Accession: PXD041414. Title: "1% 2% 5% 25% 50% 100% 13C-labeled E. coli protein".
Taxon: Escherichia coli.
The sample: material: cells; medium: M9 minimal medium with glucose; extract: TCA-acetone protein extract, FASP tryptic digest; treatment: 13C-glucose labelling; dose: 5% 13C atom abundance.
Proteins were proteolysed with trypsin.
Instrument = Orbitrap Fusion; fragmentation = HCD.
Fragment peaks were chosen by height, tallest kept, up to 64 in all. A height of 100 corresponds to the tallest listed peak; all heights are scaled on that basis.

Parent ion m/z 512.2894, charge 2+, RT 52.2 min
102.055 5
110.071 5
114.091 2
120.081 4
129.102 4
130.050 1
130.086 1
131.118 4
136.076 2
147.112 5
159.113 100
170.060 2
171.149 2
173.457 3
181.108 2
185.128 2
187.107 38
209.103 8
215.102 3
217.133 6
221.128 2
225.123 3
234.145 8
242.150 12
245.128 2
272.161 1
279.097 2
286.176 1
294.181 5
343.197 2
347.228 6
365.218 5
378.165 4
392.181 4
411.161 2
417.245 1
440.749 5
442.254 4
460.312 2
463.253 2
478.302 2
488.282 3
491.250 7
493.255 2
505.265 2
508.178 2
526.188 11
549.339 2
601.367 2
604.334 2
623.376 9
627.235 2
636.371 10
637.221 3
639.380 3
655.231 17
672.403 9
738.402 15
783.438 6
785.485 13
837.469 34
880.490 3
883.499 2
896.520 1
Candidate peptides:
  SVVDYLISK 0.99
Formula: C47H78N10O15
Monoisotopic mass: 1022.5648 Da
Matched intensity: 57%
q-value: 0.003
Protein: Outer membrane protein A (ompA, P0A911)
Protein's organism: Escherichia coli
Cleavage: one end was not made by the enzyme
Order not fixed by the main ion series: S1-V2
Identified fragments:
y1-H2O: 129.102
y1-NH3: 130.086
immonium Y: 136.076
y1: 147.112
a2: 159.113
b2: 187.107
int(VD): 215.102
y2: 234.145
int(DY): 279.097
b3: 286.176
y3: 347.228
int(VDY): 378.165
int(DYL): 392.181
y4: 460.312
int(VDYL): 491.250
int(DYLI): 505.265
y5: 623.376
y6: 738.402
y7: 837.469